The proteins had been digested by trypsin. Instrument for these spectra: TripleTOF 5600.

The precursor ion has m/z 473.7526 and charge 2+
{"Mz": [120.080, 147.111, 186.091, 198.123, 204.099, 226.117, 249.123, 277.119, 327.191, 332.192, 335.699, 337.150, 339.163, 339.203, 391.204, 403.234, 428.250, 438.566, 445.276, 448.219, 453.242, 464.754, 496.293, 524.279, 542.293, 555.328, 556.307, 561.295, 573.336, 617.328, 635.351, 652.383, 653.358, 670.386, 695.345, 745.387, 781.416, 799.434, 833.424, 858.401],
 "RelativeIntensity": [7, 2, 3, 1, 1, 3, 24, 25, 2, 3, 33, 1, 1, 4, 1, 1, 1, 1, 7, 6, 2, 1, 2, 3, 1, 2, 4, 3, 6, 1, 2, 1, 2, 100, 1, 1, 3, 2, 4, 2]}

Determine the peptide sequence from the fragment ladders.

The precursor appears at m/z 473.7526 with charge 2+; its neutral mass is 945.491 Da.

y ions in order from the C-terminus, measured from water plus a proton (19.018):
y1 147.111: +128.093 = K
y3 332.192: +185.081 = a gap that fits A + N, or G + Q (order open)
y4 445.276: +113.084 = L/I
y5 573.336: +128.060 = Q
y6 670.386: +97.050 = P
y7 799.434: +129.048 = E
The last y ion falls 147.06 short of MH+, which corresponds to F

Together the steps give FEPQL[185.081]K, with each open stretch written as its mass. L = Leu or Ile.

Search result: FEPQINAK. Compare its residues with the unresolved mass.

NA accounts for the 185.081 gap (calc. 185.080).
Total: 945.492 Da calculated, 945.491 Da from the precursor.

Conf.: 0.99
Annotation:
y1	147.111
y3	332.192
y4	445.276
y5	573.336
y6	670.386
y6(2+)	335.699
y7	799.434
b2	277.119
y4-NH3	428.250
y5-NH3	556.307
y6-NH3	653.358
y6-NH3(2+)	327.191
y7-H2O	781.416
a2	249.123
p-H2O(2+)	464.754
int(PQ-CO)	198.123
int(PQ)	226.117
int(PQI)	339.203
int(PQINA)	524.279
immonium F	120.080